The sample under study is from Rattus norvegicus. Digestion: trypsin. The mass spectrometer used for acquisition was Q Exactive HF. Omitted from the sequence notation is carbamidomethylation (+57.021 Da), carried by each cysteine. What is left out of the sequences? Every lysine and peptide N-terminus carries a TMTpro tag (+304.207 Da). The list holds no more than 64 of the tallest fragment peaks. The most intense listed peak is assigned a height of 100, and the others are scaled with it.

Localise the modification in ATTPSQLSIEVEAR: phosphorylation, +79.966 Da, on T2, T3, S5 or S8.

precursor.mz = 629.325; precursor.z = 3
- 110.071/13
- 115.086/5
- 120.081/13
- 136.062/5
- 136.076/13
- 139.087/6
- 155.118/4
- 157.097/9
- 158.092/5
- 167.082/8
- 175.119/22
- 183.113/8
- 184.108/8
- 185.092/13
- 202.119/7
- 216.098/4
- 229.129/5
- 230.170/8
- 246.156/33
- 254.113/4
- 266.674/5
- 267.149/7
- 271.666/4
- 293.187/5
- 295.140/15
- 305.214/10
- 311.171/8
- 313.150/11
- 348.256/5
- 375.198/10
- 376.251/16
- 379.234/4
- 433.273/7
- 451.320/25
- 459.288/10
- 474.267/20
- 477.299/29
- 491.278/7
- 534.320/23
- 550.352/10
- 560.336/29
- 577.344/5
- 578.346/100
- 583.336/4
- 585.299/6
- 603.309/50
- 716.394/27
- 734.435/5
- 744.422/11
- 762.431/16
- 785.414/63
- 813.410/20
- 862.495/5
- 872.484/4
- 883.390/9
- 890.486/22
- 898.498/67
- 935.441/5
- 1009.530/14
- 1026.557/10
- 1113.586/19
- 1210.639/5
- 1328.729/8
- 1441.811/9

site: S8 | peptide: ATTPSQLS[+79.9663]IEVEAR. It is S8, and not S5, that fits b5 at 762.431, y7 at 883.390 and b6 at 890.486. Ion evidence (b3 at 578.346, b5 at 762.431 and b6 at 890.486) fits S8, not T3. The signal assigned to b2 at 477.299, b3 at 578.346 and b6 at 890.486 is compatible with S8 and not with T2.

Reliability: confident, 99%
Peak labels: 157.097 -> PS-CO internal, 158.092 -> y1-NH3, 167.082 -> PS-H2O internal, 175.119 -> y1, 185.092 -> PS internal, 216.098 -> SQ internal, 229.129 -> y2-NH3, 246.156 -> y2, 295.140 -> PSQ-H2O internal, 305.214 -> tag ion, 313.150 -> PSQ internal, 348.256 -> a1, 375.198 -> y3, 376.251 -> b1, 459.288 -> b2-H2O, 474.267 -> y4, 477.299 -> b2, 550.352 -> a3, 560.336 -> b3-H2O, 578.346 -> b3, 585.299 -> y5-H2O, 603.309 -> y5, 716.394 -> y6, 734.435 -> a5, 744.422 -> b5-H2O, 762.431 -> b5, 785.414 -> y7-H3PO4, 862.495 -> a6, 872.484 -> b6-H2O, 883.390 -> y7, 890.486 -> b6, 898.498 -> y8-H3PO4, 1026.557 -> y9-H3PO4, 1113.586 -> y10-H3PO4, 1210.639 -> y11-H3PO4